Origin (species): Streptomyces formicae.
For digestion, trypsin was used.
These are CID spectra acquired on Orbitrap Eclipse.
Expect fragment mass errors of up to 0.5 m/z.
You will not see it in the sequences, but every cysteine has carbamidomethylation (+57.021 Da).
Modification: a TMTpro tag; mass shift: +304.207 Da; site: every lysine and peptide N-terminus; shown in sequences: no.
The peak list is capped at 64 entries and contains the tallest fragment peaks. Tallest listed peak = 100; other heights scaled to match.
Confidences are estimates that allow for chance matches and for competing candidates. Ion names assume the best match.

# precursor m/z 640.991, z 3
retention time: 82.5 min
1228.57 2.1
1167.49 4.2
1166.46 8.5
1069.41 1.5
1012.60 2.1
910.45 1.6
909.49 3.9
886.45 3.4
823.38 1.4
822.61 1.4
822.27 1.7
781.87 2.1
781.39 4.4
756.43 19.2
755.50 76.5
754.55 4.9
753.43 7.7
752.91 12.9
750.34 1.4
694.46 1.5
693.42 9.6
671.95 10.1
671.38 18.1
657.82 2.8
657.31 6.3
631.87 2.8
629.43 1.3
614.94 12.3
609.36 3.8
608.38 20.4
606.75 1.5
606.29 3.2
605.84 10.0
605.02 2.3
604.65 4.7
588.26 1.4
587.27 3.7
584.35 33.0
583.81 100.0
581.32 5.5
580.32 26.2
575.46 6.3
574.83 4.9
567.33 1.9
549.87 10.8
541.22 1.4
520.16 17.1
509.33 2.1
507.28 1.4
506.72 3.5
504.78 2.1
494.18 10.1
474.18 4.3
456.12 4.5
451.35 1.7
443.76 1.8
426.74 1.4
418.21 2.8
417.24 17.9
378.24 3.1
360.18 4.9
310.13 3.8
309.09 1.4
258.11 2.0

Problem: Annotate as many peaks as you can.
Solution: 360.18 y3, 417.24 y4, 580.32 y5, 693.42 y6, 909.49 y8, 1166.46 y10, 583.81 y10++, 657.31 y11++, 509.33 b2, 608.38 b3, 755.50 b4, 1012.60 b6, 1228.57 b8, 614.94 b8++, 671.38 b9++, 752.91 b10++, 781.39 b11++, 574.83 y10-H2O++, 605.84 b8-H2O++, 418.21 y4 isotope, 581.32 y5 isotope, 609.36 b3 isotope, 694.46 y6 isotope, 756.43 b4 isotope, 910.45 y8 isotope, 1167.49 y10 isotope

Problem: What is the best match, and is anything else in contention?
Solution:
#1 GFVFPCSEIYGGQR | near certain